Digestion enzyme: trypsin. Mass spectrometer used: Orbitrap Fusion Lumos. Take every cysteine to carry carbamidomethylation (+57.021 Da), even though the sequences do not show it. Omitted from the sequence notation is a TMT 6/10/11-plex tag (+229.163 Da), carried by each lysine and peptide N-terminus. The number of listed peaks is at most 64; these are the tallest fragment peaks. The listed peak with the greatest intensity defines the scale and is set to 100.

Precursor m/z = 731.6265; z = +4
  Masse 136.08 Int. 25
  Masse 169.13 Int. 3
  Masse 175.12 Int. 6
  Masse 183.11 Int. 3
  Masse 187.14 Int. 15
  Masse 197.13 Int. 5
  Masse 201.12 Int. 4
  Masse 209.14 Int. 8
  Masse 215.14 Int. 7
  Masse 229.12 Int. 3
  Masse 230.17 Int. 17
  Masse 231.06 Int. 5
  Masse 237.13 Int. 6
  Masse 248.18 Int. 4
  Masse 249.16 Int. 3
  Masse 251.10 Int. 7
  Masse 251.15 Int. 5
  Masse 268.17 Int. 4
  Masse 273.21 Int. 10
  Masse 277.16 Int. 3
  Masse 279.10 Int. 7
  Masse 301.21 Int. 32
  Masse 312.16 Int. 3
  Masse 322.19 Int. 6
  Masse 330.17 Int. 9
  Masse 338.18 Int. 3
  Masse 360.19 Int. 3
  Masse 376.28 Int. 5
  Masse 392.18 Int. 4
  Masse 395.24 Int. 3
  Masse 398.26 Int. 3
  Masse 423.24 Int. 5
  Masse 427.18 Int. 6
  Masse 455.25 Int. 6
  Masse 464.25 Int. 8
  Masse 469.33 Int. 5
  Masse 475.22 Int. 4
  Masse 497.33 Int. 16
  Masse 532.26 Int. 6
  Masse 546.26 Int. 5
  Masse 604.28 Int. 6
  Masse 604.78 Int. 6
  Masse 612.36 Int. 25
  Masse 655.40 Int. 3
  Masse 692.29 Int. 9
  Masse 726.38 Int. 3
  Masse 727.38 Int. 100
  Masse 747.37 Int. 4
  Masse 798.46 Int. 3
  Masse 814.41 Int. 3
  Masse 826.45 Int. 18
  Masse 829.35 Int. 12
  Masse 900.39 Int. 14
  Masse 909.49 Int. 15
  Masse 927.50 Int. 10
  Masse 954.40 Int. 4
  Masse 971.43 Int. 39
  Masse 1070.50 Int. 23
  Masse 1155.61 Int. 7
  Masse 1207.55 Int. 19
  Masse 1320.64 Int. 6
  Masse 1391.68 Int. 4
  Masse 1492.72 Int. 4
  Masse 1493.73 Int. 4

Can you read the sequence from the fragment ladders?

In neutral form, the 4+ precursor at m/z 731.6265 has a mass of 2922.477 Da.

y series | from C-terminus | start H2O + H+ (19.018):
y1 175.12: +156.10 = R
y2 338.18: +163.06 = Y
y4 532.26: +194.08 = a gap consistent with G + H
y5 692.29: +160.03 = C(+57.02)
y6 829.35: +137.06 = H
y7 900.39: +71.04 = A
y8 971.43: +71.04 = A
y9 1070.50: +99.07 = V
y10 1207.55: +137.05 = H
y11 1320.64: +113.09 = L/I
y12 1391.68: +71.04 = A
y13 1492.72: +101.04 = T
From the end of the y ladder to the whole peptide (MH+): 1430.76 = residues left unassigned

The b series is read from the N-terminus and starts from a proton (1.007):
b1 301.21: +300.20 = A with the terminal +229.16
b2 398.26: +97.05 = P
b3 497.33: +99.07 = V
b4 612.36: +115.03 = D
b5 727.38: +115.02 = D
b6 826.45: +99.07 = V
b7 927.50: +101.05 = T
b9 1155.61: +228.11 = a gap consistent with D + L/I, or E + V, or M + P

Joining the ladders at b 1155.61 and y 1492.72: 276.16 = a gap consistent with L/I + Y

These singly charged ions give only part of the sequence: APVDDVT[gap 228.11][gap 276.16]TALHVAAHC[gap 194.08]YR. L = Leu or Ile.

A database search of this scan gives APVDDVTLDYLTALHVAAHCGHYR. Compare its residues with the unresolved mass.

228.11 Da is LD, whose residues add up to 228.111.
276.16 Da is YL, whose residues add up to 276.147.
194.08 Da is GH, whose residues add up to 194.080.
Total: 2922.465 Da calculated, 2922.477 Da from the precursor.

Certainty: confident
Fragment ions:
175.12 → y1
338.18 → y2
532.26 → y4
692.29 → y5
829.35 → y6
900.39 → y7
971.43 → y8
1070.50 → y9
1207.55 → y10
604.28 → y10++
1320.64 → y11
1391.68 → y12
1492.72 → y13
301.21 → b1
398.26 → b2
497.33 → b3
612.36 → b4
727.38 → b5
826.45 → b6
927.50 → b7
1155.61 → b9
954.40 → y8-NH3
909.49 → b7-H2O
273.21 → a1
469.33 → a3
798.46 → a6
169.13 → int(PV-CO)
183.11 → int(VT-H2O)
187.14 → int(TL-CO)
197.13 → int(PV)
201.12 → int(VT)
209.14 → int(HV-CO)
215.14 → int(TL)
229.12 → int(LD)
231.06 → int(DD)
237.13 → int(HV)
249.16 → int(YL-CO)
251.10 → int(DY-CO)
251.15 → int(LH)
277.16 → int(YL)
279.10 → int(DY)
312.16 → int(PVD)
322.19 → int(ALH)
330.17 → int(TLD)
392.18 → int(LDY)
423.24 → int(TALH)
427.18 → int(PVDD)
136.08 → immonium Y
230.17 → tag ion
604.78 → y10++ isotope
1493.73 → y13 isotope